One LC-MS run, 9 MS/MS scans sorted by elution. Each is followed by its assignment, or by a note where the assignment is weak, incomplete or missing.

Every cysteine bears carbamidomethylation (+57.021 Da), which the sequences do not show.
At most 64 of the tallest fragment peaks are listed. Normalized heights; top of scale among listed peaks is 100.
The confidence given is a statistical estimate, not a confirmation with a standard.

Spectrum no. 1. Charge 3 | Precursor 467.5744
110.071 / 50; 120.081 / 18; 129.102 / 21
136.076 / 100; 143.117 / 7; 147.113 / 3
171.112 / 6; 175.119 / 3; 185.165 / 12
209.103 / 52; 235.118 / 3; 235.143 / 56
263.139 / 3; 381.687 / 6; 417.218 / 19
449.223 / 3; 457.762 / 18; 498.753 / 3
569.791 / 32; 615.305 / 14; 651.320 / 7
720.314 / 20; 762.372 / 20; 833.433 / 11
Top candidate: VYAAYHQAVNHK
Assignment confidence: high
Error: +1.2 ppm
Explained intensity: 65%
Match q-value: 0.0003
Fragment annotation:
| m/z | ion |
|---|---|
| 110.071 | immonium H |
| 129.102 | y1-H2O |
| 136.076 | immonium Y |
| 143.117 | internal-AV-CO |
| 147.113 | y1 |
| 171.112 | internal-AV |
| 235.143 | a2 |
| 263.139 | b2 |
| 417.218 | y7 2+ |
| 498.753 | y8 2+ |
| 569.791 | y10 2+ |
| 651.320 | y11 2+ |
| 833.433 | y7 |

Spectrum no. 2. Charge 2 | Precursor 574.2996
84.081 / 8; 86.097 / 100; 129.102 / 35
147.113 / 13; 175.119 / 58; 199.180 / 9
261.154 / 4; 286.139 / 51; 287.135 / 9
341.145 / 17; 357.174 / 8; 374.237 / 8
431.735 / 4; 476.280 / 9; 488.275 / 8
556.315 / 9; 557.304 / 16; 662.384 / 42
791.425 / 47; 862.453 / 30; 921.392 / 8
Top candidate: GDLAESVSKGGK
Assignment confidence: very high
Error: -3.0 ppm
Explained intensity: 73%
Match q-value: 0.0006
Fragment annotation:
| m/z | ion |
|---|---|
| 84.081 | immonium K-NH3 |
| 86.097 | immonium L/I |
| 129.102 | y1-H2O |
| 147.113 | y1 |
| 261.154 | y3 |
| 286.139 | b3 |
| 357.174 | b4 |
| 431.735 | y9 2+ |
| 476.280 | y5 |
| 488.275 | y10 2+ |
| 662.384 | y7 |
| 791.425 | y8 |
| 862.453 | y9 |

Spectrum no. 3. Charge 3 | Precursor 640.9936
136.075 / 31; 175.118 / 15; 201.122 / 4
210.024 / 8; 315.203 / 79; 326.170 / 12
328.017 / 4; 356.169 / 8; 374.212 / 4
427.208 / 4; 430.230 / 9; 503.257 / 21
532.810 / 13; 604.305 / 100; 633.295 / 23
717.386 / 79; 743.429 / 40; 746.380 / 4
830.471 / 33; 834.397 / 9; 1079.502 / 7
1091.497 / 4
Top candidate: LDKADYQEQLITEQAR
Assignment confidence: high
Error: +0.1 ppm
Explained intensity: 59%
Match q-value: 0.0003
Fragment annotation:
| m/z | ion |
|---|---|
| 136.075 | immonium Y |
| 175.118 | y1 |
| 201.122 | a2 |
| 374.212 | y3 |
| 503.257 | y4 |
| 604.305 | y5 |
| 717.386 | y6 |
| 830.471 | y7 |
| 834.397 | b7 |
| 1091.497 | b9 |

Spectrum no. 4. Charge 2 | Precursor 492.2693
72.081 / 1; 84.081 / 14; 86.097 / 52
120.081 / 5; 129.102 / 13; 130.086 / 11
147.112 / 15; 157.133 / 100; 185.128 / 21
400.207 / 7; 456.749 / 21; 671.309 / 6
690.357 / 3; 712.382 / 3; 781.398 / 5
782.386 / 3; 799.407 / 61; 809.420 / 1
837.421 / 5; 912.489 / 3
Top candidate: ALSDRFFK
Assignment confidence: very high
Error: +0.4 ppm
Explained intensity: 98%
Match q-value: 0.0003
Fragment annotation:
| m/z | ion |
|---|---|
| 84.081 | immonium K-NH3 |
| 86.097 | immonium L/I |
| 120.081 | immonium F |
| 129.102 | y1-H2O |
| 130.086 | y1-NH3 |
| 147.112 | y1 |
| 157.133 | a2 |
| 185.128 | b2 |
| 400.207 | y6 2+ |
| 456.749 | y7 2+ |
| 690.357 | b6 |
| 712.382 | y5 |
| 781.398 | y6-H2O |
| 782.386 | y6-NH3 |
| 799.407 | y6 |
| 837.421 | b7 |
| 912.489 | y7 |

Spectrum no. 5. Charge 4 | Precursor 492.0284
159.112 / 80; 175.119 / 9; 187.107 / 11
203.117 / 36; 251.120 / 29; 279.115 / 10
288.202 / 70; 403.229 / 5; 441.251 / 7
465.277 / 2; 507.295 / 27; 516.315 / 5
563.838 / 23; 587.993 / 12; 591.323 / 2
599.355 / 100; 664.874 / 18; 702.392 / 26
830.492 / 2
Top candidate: SVQLIKDHDVKWIDLR
Assignment confidence: very high
Error: +0.1 ppm
Explained intensity: 45%
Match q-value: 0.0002
Fragment annotation:
| m/z | ion |
|---|---|
| 159.112 | a2 |
| 175.119 | y1 |
| 187.107 | b2 |
| 288.202 | y2 |
| 403.229 | y3 |
| 465.277 | y7 2+ |
| 516.315 | y4 |
| 591.323 | y9 2+ |
| 702.392 | y5 |
| 830.492 | y6 |

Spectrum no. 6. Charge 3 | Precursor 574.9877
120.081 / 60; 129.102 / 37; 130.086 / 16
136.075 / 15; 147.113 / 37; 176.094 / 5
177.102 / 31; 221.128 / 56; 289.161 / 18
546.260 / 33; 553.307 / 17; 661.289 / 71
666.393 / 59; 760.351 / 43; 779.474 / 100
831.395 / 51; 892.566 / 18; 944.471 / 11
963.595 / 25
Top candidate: AIRPDLILAVDQEGGR
Assignment confidence: moderate
Could also be: AIRPDLLLAVDQEGGR, very low
Mass alone cannot separate the I and L versions.
Fragment annotation (top candidate):
| m/z | ion |
|---|---|
| 289.161 | y3 |
| 546.260 | y5 |
| 553.307 | b5 |
| 661.289 | y6 |
| 666.393 | b6 |
| 760.351 | y7 |
| 779.474 | b7 |
| 831.395 | y8 |
| 892.566 | b8 |
| 944.471 | y9 |
| 963.595 | b9 |

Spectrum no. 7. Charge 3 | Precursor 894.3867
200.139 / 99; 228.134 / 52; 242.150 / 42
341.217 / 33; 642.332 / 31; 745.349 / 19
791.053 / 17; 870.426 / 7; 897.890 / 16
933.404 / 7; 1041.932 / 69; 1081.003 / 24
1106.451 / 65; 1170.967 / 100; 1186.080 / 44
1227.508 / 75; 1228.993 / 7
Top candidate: NLLEEGCAWAYADCDRDGPQGQR
Assignment confidence: high
Error: -0.4 ppm
Explained intensity: 77%
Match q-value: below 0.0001
Fragment annotation:
| m/z | ion |
|---|---|
| 200.139 | a2 |
| 228.134 | b2 |
| 341.217 | b3 |
| 642.332 | y6 |
| 897.890 | y15 2+ |
| 933.404 | y16 2+ |
| 1041.932 | y18 2+ |
| 1106.451 | y19 2+ |
| 1170.967 | y20 2+ |
| 1227.508 | y21 2+ |

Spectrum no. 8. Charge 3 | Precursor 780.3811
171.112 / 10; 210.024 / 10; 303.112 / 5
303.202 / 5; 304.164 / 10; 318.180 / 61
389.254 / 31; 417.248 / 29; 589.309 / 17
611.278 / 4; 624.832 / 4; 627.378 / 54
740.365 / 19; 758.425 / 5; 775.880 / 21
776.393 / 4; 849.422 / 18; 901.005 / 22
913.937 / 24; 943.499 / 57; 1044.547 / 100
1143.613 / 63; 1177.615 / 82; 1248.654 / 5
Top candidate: GIENVEFACAAPEVLKGEYSR
Assignment confidence: high
Error: -2.1 ppm
Explained intensity: 32%
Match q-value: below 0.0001
Fragment annotation:
| m/z | ion |
|---|---|
| 171.112 | b2 |
| 303.112 | internal-ACA |
| 589.309 | y10 2+ |
| 611.278 | y5 |
| 624.832 | y11 2+ |
| 740.365 | y13 2+ |
| 775.880 | y14 2+ |
| 849.422 | y15 2+ |
| 913.937 | y16 2+ |
| 1177.615 | y10 |
| 1248.654 | y11 |
Looks chimeric with: LGFVVTGQMPQVGVK (2+), giving y3 303.202, b3 318.180, b4 417.248, y6 627.378, y7 758.425, y9 943.499, y10 1044.547, y11 1143.613

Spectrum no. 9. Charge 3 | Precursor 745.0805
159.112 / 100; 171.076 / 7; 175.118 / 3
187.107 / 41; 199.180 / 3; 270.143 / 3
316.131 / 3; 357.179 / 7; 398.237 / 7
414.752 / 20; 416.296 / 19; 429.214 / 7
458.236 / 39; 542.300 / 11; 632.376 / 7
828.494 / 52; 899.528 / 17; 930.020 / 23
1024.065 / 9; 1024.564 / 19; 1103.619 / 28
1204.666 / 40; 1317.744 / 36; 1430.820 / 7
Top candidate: SVTSPMSLIITGFAPVTDIRK
Assignment confidence: very high
Error: +0.4 ppm
Explained intensity: 88%
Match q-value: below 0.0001
Fragment annotation:
| m/z | ion |
|---|---|
| 159.112 | a2 |
| 187.107 | b2 |
| 270.143 | b3-H2O |
| 316.131 | internal-SPM |
| 357.179 | b4-H2O |
| 414.752 | y7 2+ |
| 416.296 | y3 |
| 429.214 | internal-PMSL |
| 542.300 | internal-PMSLI |
| 632.376 | y5 |
| 828.494 | y7 |
| 899.528 | y8 |
| 930.020 | y17 2+ |
| 1024.065 | y19 2+ |
| 1024.564 | y19 2+ M+1 |
| 1103.619 | y10 |
| 1204.666 | y11 |
| 1317.744 | y12 |
| 1430.820 | y13 |

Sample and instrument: Source species: Pseudomonas putida KT2440. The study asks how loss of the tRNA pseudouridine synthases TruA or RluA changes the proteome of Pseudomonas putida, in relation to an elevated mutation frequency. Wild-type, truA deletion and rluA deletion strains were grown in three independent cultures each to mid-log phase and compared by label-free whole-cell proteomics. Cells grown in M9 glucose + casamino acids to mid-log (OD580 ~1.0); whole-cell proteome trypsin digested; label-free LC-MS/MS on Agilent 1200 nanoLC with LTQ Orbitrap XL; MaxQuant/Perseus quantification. Sample conditions: strain: PaW85 (KT2440 isogenic); material: whole cells; genotype: truA deletion; medium: M9 glucose + casamino acids; time: mid-log phase. Digestion enzyme: trypsin. The measurements were made on LTQ Orbitrap XL.